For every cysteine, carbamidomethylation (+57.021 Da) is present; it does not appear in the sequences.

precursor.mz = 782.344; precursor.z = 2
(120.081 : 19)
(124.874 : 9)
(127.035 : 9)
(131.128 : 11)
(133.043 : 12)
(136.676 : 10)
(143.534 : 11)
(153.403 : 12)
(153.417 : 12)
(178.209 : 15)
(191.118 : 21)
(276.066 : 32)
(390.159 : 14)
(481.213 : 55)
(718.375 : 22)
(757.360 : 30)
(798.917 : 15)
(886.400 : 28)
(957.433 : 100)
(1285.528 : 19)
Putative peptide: AFCDIAEYLSCSK (90%)
Molecular formula: C67H102N16O23S2
Monoisotopic mass: 1562.6745 Da
Explained intensity: 65%
Bond coverage: 4 of 12
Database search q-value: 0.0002
From protein: vitamin-K-epoxide reductase (warfarin-sensitive) (LOC113498914, A0A7E5W311)
Taxon: Trichoplusia ni
Residues whose order the peaks leave open: A1-I5, Y8-L9, S10-K13
Peak annotations: 120.08 immonium F, 133.04 immonium C(cam), 191.12 a2+, 276.07 int CD, 481.21 y4+, 757.36 y6+, 886.40 y7+, 957.43 y8+

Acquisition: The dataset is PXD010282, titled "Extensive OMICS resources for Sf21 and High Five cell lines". Species in the dataset: Spodoptera frugiperda and Trichoplusia ni. The sample: strain: High Five; material: cells; extract: tryptic peptides, high pH reversed-phase prefractionated; method: MaxQuant Andromeda peak list, HCD FTMS. The digest was prepared with trypsin. Fragment peaks have been charge-reduced to 1+ wherever their charge could be determined.